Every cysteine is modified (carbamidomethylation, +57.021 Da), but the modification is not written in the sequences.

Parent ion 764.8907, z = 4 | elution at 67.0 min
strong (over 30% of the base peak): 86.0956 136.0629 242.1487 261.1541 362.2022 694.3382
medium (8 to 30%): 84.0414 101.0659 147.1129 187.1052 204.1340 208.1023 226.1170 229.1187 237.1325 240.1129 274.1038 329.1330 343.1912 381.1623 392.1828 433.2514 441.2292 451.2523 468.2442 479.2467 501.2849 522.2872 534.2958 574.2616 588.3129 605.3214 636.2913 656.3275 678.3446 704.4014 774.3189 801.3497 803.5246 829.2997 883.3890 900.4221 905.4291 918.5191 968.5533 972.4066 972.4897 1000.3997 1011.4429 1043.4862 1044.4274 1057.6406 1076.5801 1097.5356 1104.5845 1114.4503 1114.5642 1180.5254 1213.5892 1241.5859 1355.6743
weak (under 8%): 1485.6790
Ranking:
#1 LQAAYDGWHVVDLQEAIASADVVATATGGK (90%)
Formula: C135H210N36O45
Fragment annotation: {"y1": 147.11, "y2": 204.13, "y3": 261.15, "y4": 362.20, "y5": 433.25, "y6": 534.30, "y7": 605.32, "y8": 704.40, "y10": 918.52, "y12": 1076.58, "b2": 242.15, "b8": 905.43, "b12": 1355.67, "b12++": 678.34, "y2-NH3": 187.11, "y7-NH3": 588.31, "y10-NH3++": 451.25, "y11-NH3": 972.49, "y19-NH3++": 900.42, "DL internal": 229.12, "SAD internal": 274.10, "WHVV internal": 522.29, "imm L/I": 86.10}

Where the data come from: The enzyme used for digestion was trypsin.